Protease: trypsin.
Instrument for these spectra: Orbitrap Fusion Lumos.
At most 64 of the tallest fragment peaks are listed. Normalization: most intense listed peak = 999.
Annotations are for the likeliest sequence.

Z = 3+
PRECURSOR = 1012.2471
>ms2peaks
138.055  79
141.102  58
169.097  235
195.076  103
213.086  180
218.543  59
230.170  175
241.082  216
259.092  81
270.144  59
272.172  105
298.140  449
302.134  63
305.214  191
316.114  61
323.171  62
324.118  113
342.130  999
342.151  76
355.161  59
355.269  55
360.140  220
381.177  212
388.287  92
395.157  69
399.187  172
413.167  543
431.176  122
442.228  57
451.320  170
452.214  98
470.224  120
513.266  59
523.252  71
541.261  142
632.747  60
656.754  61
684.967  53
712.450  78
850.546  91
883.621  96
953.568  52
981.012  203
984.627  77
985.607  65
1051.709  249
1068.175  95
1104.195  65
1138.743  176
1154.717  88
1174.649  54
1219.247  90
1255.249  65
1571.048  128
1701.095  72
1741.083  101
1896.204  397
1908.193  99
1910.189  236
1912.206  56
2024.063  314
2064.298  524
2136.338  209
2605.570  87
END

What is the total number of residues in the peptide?
Length: 21 residues.

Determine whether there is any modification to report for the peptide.
Yes. The peptide carries the following: acetylation on the N-terminus, a TMTpro tag on K16, a TMTpro tag on K20 and a TMTpro tag on K21.

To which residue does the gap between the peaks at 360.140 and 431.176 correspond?
For a gap of 71.036, the match is alanine (A), with residue mass 71.037.

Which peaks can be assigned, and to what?
141.102 = internal AP-CO; 169.097 = internal AP; 241.082 = b2-H2O; 259.092 = b2; 270.144 = internal TAP; 298.140 = internal PAE; 302.134 = internal ETA; 305.214 = tag ion; 342.130 = b3-H2O; 360.140 = b3; 399.187 = internal ETAP; 413.167 = b4-H2O; 431.176 = b4; 451.320 = y1; 470.224 = internal PAETA; 541.261 = internal PAETAA; 850.546 = y7++; 883.621 = y2; 1051.709 = y4; 1068.175 = y12++; 1138.743 = y5; 1571.048 = y6; 1896.204 = y9; 2064.298 = y11

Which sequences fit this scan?
(+42.01)-SETAPAETAAPAPVEK(+304.21)SPAK(+304.21)K(+304.21) (confidence 0.99)